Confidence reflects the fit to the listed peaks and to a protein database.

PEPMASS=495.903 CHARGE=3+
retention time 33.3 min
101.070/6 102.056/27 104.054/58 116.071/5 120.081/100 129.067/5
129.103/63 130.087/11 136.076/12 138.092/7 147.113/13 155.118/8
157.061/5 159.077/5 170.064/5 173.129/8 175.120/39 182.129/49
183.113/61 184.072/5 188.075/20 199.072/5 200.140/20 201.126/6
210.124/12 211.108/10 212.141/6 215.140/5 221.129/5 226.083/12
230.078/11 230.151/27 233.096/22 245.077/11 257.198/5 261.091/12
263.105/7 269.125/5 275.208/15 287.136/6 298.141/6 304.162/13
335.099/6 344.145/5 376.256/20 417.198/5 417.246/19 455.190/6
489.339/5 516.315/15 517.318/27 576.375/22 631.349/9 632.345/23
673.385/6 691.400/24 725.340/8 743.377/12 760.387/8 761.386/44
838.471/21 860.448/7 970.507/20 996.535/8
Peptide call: MENDGTFDSLTKK, probability 99%
Molecular formula: C62H100N16O24S
Matched intensity: 41%
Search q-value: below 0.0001
Protein: Small ribosomal subunit protein uS2 (rpsB, A0AA87TEF1)
Order taken from the database: M1-E2, N3-D4, G5-T6
What each peak is: [(147.113, "y1"), (275.208, "y2"), (376.256, "y3"), (489.339, "y4"), (576.375, "y5"), (691.400, "y6"), (838.471, "y7"), (996.535, "y9"), (261.091, "b2"), (129.103, "y1-H2O"), (130.087, "y1-NH3"), (257.198, "y2-H2O"), (673.385, "y6-H2O"), (233.096, "a2"), (417.198, "internal-DSLT"), (102.056, "imm. E"), (104.054, "imm. M"), (120.081, "imm. F")]

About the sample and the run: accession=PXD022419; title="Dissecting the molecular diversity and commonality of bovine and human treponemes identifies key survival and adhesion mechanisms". Recorded for this sample: material: cell pellet. Cleaved with trypsin. For these measurements the instrument was Q Exactive.